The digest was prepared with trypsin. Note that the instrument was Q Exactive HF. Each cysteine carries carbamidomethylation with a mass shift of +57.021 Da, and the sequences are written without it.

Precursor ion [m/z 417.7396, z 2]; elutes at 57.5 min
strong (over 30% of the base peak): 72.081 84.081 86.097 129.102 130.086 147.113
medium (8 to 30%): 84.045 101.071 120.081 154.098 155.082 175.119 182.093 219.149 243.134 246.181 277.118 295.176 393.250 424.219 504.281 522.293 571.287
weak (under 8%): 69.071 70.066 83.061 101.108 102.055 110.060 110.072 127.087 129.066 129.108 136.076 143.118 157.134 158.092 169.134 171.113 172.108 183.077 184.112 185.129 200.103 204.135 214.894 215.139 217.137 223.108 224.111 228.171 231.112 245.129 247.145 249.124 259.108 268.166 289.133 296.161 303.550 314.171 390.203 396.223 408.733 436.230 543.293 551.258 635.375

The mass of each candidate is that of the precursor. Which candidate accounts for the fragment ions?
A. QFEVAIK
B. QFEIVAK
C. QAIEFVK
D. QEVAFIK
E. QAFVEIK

Select C (QAIEFVK).

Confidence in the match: 0.99
Peak identities: imm(V) (72.081) | imm(E-H2O) (84.045) | imm(K-NH3) (84.081) | imm(L/I) (86.097) | a1 (101.071) | imm(K) (101.108) | imm(E) (102.055) | imm(F) (120.081) | y1-H2O (129.102) | y1-NH3 (130.086) | y1 (147.113) | int(AI-CO) (157.134) | a2 (172.108) | b2-H2O (182.093) | b2-NH3 (183.077) | int(AI) (185.129) | b2 (200.103) | int(IE-CO) (215.139) | int(FV-CO) (219.149) | y2-H2O (228.171) | int(IE) (243.134) | y2 (246.181) | int(FV) (247.145) | int(EF-CO) (249.124) | int(EF-H2O) (259.108) | int(EF) (277.118) | b3-H2O (295.176) | b3-NH3 (296.161) | int(AIE) (314.171) | int(IEF) (390.203) | y3 (393.250) | prec-H2O(2+) (408.733) | b4-H2O (424.219) | y4-H2O (504.281) | y4 (522.293) | b5-H2O (571.287) | y5 (635.375)